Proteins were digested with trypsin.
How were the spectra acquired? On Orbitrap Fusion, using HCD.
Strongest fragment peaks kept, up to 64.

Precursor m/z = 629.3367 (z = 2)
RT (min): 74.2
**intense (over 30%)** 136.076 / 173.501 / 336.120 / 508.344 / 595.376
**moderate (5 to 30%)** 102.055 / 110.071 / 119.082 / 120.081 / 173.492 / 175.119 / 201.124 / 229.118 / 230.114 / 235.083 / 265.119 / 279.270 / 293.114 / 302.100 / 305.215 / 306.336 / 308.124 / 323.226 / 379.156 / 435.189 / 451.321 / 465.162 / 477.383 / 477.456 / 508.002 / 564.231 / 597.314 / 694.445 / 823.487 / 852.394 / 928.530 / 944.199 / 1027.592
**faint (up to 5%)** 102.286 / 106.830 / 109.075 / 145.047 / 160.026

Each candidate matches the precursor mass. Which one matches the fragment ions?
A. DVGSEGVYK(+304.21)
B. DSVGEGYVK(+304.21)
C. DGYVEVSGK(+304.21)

Chosen: C (DGYVEVSGK(+304.21)). The b and y ions that match come to 1 for A, 1 for B and 8 for C.

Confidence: 99%
Interpreted peaks:
E immonium 102.055
Y immonium 136.076
VE-CO internal 201.124
VE internal 229.118
intact tag 305.215
a_3 308.124
b_3 336.120
b_4 435.189
y_1 451.321
y_2 508.344
b_5 564.231
y_3 595.376
y_4 694.445
y_5 823.487